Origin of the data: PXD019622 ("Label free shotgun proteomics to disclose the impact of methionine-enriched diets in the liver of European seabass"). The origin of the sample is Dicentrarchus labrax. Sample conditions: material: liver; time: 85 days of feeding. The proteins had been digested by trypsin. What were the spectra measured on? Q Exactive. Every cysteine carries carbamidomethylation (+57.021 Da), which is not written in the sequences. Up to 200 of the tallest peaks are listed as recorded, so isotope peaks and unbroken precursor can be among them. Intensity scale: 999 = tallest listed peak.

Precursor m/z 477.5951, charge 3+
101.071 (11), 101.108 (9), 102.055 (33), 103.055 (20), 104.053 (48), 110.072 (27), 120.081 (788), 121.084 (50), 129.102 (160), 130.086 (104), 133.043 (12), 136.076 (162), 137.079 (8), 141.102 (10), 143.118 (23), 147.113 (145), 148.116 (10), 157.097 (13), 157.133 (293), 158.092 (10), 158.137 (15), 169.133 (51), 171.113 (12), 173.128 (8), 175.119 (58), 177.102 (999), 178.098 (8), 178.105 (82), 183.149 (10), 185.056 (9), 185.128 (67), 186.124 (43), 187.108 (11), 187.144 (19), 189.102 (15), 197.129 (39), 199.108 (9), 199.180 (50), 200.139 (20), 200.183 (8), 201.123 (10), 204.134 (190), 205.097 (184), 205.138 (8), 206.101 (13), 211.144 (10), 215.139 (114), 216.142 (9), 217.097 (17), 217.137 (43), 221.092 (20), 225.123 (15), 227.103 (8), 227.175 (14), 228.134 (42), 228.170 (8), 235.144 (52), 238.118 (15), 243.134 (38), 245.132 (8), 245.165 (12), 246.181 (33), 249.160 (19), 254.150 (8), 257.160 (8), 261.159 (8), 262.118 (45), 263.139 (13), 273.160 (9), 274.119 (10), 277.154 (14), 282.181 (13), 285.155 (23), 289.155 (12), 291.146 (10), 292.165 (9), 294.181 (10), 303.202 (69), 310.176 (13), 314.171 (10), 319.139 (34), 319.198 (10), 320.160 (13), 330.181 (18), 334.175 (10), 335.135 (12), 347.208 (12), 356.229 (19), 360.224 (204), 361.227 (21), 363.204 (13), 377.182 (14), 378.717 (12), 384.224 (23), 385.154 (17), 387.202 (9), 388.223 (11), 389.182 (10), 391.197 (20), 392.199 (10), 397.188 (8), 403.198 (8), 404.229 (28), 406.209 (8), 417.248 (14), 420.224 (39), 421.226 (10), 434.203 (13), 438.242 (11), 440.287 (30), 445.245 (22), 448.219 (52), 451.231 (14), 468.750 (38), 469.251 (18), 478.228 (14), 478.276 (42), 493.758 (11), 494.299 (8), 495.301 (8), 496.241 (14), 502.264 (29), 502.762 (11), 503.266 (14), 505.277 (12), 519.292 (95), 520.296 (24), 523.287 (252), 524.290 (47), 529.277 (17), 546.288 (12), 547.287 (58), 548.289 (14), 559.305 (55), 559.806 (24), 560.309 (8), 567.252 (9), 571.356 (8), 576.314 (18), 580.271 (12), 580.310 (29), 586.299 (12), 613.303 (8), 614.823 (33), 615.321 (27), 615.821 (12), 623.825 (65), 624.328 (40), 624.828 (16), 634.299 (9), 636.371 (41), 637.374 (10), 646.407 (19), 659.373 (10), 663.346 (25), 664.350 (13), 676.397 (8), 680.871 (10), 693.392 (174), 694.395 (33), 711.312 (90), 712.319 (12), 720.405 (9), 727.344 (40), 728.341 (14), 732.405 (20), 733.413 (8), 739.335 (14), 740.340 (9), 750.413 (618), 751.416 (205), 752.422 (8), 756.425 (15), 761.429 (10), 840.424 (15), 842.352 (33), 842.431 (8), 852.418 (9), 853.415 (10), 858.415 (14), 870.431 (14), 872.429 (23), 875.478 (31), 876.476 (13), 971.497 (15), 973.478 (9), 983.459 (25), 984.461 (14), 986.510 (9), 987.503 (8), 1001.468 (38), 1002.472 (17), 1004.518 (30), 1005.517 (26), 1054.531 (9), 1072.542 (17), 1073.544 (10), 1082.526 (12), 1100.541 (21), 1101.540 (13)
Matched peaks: 147.113 -> y1, 246.181 -> y2, 646.407 -> y5, 761.429 -> y6, 875.478 -> y7, 438.242 -> y7 2+, 1004.518 -> y8, 559.305 -> y9 2+, 623.825 -> y10 2+, 185.128 -> b2, 314.171 -> b3, 129.102 -> y1-H2O, 130.086 -> y1-NH3, 228.170 -> y2-H2O, 986.510 -> y8-H2O, 493.758 -> y8-H2O 2+, 614.823 -> y10-H2O 2+, 157.133 -> a2, 101.108 -> immonium K, 102.055 -> immonium E, 104.053 -> immonium M, 148.116 -> y1 M+1, 158.137 -> a2 M+1, 559.806 -> y9 2+ M+1, 560.309 -> y9 2+ M+2, 615.321 -> y10-H2O 2+ M+1, 615.821 -> y10-H2O 2+ M+2, 624.328 -> y10 2+ M+1, 624.828 -> y10 2+ M+2, 876.476 -> y7 M+1, 1005.517 -> y8 M+1
Candidates, best first:
1) ALELENDRLMVK (90%)
Mods: none; Elemental formula: C61H107N17O20S; Error: +2.5 ppm; Intensity explained: 16%; Bond coverage: 8 of 11; From protein: Lamin B2 (lmnb2, A0A8C4HKN0); Position in protein: 74-85
Apparently also in the isolation window: GFGGIYGVGK/2 at m/z 477.76, with 204.134 -> y2, 205.097 -> b2, 262.118 -> b3, 303.202 -> y3, 319.139 -> b4, 360.224 -> y4, 523.287 -> y5, 636.371 -> y6, 693.392 -> y7, 750.413 -> y8